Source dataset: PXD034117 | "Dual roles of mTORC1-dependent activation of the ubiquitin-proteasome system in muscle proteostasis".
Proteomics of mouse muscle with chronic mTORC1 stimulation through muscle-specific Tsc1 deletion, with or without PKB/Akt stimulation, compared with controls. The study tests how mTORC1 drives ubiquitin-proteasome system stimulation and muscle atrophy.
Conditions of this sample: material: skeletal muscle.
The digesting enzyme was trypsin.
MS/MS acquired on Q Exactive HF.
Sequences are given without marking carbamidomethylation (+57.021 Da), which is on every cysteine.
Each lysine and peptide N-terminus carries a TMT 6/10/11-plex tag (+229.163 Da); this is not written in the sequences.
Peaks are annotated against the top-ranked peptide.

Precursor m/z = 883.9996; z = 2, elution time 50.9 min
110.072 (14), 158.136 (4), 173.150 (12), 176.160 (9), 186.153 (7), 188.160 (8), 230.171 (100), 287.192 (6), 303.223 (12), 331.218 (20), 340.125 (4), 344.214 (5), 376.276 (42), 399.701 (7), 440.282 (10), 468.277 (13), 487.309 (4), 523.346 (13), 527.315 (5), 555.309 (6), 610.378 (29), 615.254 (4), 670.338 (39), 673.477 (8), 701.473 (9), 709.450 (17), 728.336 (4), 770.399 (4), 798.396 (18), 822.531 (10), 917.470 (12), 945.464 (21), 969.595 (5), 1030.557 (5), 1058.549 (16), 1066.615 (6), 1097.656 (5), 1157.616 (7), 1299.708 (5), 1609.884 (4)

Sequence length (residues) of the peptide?
The peptide has 11 residues.

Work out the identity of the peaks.
* 376.28 = y1 +K
* 523.35 = y2 +F
* 610.38 = y3 +S
* 709.45 = y4 +V
* 822.53 = y5 +L
* 969.60 = y6 +F
* 1097.66 = y7 +Q
* 1299.71 = y9 +SD
* 331.22 = b1 +T
* 468.28 = b2 +H
* 555.31 = b3 +S
* 670.34 = b4 +D
* 798.40 = b5 +Q
* 399.70 = b5(2+)
* 945.46 = b6 +F
* 1058.55 = b7 +L
* 1157.62 = b8 +V
* 303.22 = a1
* 440.28 = a2
* 527.32 = a3
* 770.40 = a5
* 917.47 = a6
* 1030.56 = a7
* 340.13 = HSD internal
* 110.07 = H immonium
* 230.17 = tag ion

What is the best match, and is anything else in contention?
1) THSDQFLVSFK, probability 99%

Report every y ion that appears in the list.
y1, y2, y3, y4, y5, y6, y7 and y9.

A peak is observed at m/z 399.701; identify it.
The identity of the m/z 399.701 peak is b5(2+): the first 5 residues (THSDQ), charge 2+.